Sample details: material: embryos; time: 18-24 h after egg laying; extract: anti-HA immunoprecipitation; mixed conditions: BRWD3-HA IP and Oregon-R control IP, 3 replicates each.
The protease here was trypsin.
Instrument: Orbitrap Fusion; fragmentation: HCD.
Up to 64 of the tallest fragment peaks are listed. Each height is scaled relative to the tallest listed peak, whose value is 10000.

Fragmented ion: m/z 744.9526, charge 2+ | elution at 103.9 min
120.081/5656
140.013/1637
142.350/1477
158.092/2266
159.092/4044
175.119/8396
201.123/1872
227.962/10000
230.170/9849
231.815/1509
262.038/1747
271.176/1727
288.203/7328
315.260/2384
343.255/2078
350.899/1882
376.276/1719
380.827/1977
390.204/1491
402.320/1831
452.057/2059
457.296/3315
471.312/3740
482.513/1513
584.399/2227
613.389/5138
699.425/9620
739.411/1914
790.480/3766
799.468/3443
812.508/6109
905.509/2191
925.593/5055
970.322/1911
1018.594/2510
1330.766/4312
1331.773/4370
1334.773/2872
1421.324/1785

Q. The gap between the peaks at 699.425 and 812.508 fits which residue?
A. A difference of 113.083 is observed; it matches leucine or isoleucine (L/I), residue mass 113.084.

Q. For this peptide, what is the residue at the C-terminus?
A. Arginine (R)

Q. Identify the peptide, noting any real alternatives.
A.
* [TMT6plex]-LQIDLLFELR - very strong, 99%

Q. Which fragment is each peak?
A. 120.081 -> imm F | 158.092 -> y1-NH3 | 175.119 -> y1 | 230.170 -> whole tag | 271.176 -> y2-NH3 | 288.203 -> y2 | 315.260 -> a1 | 343.255 -> b1 | 390.204 -> internal LFE | 471.312 -> b2 | 584.399 -> b3 | 699.425 -> b4 | 790.480 -> y6 | 812.508 -> b5 | 905.509 -> y7 | 925.593 -> b6 | 1018.594 -> y8

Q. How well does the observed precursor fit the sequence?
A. Theory gives m/z 744.9530; the error is then -0.5 ppm.

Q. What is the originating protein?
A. Eukaryotic translation initiation factor 3 subunit C (eIF3c, A1ZAX1), residues 328 to 337.

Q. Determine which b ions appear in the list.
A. b1, b2, b3, b4, b5 and b6.